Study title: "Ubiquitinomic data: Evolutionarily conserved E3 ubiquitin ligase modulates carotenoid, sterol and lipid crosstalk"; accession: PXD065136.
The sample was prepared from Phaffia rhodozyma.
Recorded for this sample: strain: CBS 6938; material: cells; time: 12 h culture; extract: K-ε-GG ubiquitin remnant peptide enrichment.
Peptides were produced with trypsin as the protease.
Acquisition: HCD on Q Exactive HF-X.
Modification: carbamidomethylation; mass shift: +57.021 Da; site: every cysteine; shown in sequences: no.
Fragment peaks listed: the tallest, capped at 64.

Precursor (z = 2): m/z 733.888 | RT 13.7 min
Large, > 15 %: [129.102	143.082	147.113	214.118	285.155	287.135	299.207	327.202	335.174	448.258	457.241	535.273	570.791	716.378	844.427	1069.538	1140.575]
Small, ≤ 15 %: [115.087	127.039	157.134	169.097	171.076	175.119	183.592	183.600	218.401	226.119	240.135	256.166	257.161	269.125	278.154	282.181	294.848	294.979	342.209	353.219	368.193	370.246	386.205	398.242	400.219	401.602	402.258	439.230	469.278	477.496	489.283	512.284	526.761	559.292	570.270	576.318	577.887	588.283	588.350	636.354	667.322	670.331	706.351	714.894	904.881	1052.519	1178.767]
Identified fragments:
147.113  y1 +K
844.427  y7
1069.538  y9 +PQ
535.273  y9++
1140.575  y10 +A
570.791  y10++
143.082  b2 +AA
214.118  b3 +A
327.202  b4 +I
398.242  b5 +A
129.102  y1-H2O
257.161  y2-H2O
386.205  y3-NH3
1052.519  y9-NH3
526.761  y9-NH3++
115.087  a2
299.207  a4
370.246  a5
169.097  internal AP
226.119  internal PQ
256.166  internal AAI
282.181  internal IAP
353.219  internal AIAP
Ranking:
* AAAIAPQGQQQQQK - 90%
Formula: C61H103N21O21 | Explained intensity: 54% | Organism: Phaffia rhodozyma | Observed mass: 1465.761 Da